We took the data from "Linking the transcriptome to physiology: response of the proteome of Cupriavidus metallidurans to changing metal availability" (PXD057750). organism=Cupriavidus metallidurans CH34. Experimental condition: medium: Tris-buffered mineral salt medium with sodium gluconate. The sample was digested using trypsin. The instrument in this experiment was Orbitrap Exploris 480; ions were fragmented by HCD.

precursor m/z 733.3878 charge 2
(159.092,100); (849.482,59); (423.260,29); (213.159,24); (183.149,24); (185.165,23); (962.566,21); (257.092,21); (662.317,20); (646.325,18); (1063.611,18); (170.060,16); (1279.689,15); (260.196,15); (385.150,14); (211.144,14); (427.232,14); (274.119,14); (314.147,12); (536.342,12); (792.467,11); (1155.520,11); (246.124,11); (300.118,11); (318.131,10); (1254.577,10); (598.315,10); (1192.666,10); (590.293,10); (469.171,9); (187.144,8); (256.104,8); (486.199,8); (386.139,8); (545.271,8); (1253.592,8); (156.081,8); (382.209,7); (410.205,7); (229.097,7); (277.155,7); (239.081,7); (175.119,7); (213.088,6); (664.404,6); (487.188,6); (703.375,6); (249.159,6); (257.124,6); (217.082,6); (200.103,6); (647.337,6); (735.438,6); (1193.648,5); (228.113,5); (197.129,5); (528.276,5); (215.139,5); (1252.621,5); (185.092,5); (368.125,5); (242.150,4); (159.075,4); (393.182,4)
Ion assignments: 260.196 [y2 +LK], 423.260 [y3 +Y], 536.342 [y4 +I], 664.404 [y5 +Q], 735.438 [y6 +A], 792.467 [y7 +G], 849.482 [y8 +G], 962.566 [y9 +L], 1063.611 [y10 +T], 1192.666 [y11 +E], 1279.689 [y12 +S], 274.119 [b2 +WS], 256.104 [b2-18], 385.150 [b3-18], 486.199 [b4-18], 246.124 [a2], 187.144 [int. TL-28], 197.129 [int. TL-18], 200.103 [int. AQ], 215.139 [int. TL], 217.082 [int. SE], 242.150 [int. QI], 249.159 [int. IY-28], 257.124 [int. GAQ], 277.155 [int. IY], 300.118 [int. SET-18], 314.147 [int. GGAQ], 318.131 [int. SET], 159.092 [immonium W]
Proposed peptide: WSETLGGAQIYLK (0.99)
Chemical formula: C68H104N16O20
Monoisotopic mass: 1464.7613 Da
Precursor mass error: -0.2 ppm
Matched intensity: 56%
Protein: Tryptophan synthase beta chain (trpB, Q1LKI2)
Residues: 77-89
Taxon: Cupriavidus metallidurans